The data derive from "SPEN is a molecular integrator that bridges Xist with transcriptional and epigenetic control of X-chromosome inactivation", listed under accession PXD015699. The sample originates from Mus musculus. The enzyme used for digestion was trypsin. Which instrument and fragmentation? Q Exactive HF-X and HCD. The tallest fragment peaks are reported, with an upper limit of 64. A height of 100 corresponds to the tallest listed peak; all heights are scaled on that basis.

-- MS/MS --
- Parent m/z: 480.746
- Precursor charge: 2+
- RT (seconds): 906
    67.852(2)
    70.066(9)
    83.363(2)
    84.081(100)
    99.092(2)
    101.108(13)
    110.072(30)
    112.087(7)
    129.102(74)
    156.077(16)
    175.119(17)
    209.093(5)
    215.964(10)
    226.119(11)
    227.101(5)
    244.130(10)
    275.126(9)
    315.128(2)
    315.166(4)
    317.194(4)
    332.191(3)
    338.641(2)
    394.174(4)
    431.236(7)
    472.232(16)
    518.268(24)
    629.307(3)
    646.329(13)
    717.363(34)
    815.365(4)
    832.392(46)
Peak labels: imm. K-NH3 (84.081) | y8+ (832.392) | y7+ (717.363) | y5+ (518.268) | y1+ (175.119) | precursor-NH3++ (472.232) | a1+ (101.108) | y6+ (646.329) | b2-H2O+ (226.119) | b2+ (244.130) | imm. R-NH3 (112.087) | y4+ (431.236) | b2-NH3+ (227.101) | y3+ (317.194) | b3+ (315.166) | y8-NH3+ (815.365) | y6-NH3+ (629.307) | internal DAQ (315.128)
Possible peptides:
- KDAQSNAAR, 99%
Mods: none | Formula: C37H65N15O15 | Monoisotopic mass: 959.4785 Da | Share of listed intensity explained: 66% | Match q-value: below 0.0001 | Protein match: ATP-dependent RNA helicase A (Dhx9, O70133) | Position in protein: 55-63 | Observed mass: 959.477 Da | Order taken from the database: none